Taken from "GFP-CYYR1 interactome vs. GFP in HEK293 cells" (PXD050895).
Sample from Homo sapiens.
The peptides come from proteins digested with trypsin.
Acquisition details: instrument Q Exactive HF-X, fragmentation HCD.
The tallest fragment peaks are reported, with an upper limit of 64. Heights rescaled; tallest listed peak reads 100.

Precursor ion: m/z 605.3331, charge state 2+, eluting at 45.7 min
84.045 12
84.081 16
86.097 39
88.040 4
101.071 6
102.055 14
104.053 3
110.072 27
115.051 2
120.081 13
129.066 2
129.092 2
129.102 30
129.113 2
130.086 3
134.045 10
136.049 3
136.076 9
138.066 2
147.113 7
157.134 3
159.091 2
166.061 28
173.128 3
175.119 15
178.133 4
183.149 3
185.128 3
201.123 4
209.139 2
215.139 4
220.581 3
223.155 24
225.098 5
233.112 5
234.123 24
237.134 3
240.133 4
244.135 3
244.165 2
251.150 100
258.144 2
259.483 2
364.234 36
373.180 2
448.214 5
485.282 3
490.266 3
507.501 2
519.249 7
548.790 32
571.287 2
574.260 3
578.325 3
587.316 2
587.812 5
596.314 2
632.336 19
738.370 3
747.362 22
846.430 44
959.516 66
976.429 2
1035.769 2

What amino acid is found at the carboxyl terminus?
Arginine (R)

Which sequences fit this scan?
LHLVDLAGSER, very strong, 98%

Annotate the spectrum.
  84.05 imm E-H2O
  86.10 imm L/I
  88.04 imm D
  101.07 int. AG-CO
  102.06 imm E
  110.07 imm H
  129.07 int. AG
  129.11 imm R
  157.13 int. LA-CO
  175.12 y(1)
  185.13 int. LA
  223.16 a(2)
  251.15 b(2)
  364.23 b(3)
  373.18 y(3)-H2O
  448.21 y(4)
  519.25 y(5)
  548.79 y(10)++
  578.33 b(5)
  632.34 y(6)
  747.36 y(7)
  846.43 y(8)
  959.52 y(9)

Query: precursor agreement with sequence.
Theoretical m/z 605.3329; mass error +0.3 ppm.